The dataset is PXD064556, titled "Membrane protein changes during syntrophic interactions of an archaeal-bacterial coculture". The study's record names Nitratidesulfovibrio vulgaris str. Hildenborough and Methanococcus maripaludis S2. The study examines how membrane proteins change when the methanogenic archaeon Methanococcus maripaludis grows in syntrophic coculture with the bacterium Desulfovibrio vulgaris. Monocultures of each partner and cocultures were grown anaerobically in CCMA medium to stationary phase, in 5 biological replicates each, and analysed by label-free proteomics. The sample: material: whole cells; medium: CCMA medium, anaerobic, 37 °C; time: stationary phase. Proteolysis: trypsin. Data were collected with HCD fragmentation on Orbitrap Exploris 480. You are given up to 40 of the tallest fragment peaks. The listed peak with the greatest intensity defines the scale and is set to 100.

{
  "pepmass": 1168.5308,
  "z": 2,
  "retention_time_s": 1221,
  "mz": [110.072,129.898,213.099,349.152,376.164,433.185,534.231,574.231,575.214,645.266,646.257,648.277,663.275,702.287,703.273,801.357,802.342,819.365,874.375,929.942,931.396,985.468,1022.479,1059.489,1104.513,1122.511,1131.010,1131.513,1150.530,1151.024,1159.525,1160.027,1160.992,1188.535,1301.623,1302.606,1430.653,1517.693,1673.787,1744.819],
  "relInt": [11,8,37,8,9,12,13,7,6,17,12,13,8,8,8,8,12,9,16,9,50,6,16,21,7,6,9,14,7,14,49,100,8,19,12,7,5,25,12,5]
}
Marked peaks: y2+ = 213.099, y3+ = 376.164, y4+ = 433.185, y5+ = 534.231, y6+ = 648.277, y8+ = 874.375, y9+ = 931.396, y10+ = 1059.489, y11+ = 1188.535, y12+ = 1301.623, y13+ = 1430.653, y14+ = 1517.693, y16+ = 1673.787, y17+ = 1744.819, y18++ = 929.942, y20++ = 1022.479, b6+ = 663.275, b8+ = 819.365, b21++ = 1131.010, b5-H2O+ = 574.231, b5-NH3+ = 575.214, b6-H2O+ = 645.266, b6-NH3+ = 646.257, b7-H2O+ = 702.287, b7-NH3+ = 703.273, b8-H2O+ = 801.357, b8-NH3+ = 802.342, b11-NH3+ = 1131.513, b21-NH3++ = 1122.511, precursor-H2O++ = 1159.525, precursor-NH3++ = 1160.027, internal YGQ = 349.152, imm. H = 110.072
Call: EYGQNAGVSEIEKGPENTGYHG
Certainty: very strong, 99%
Elemental formula: C99H146N28O38; Species: Methanococcus maripaludis; Order taken from the database: E1-Y2, G3-Q4, G7-V8, P15-E16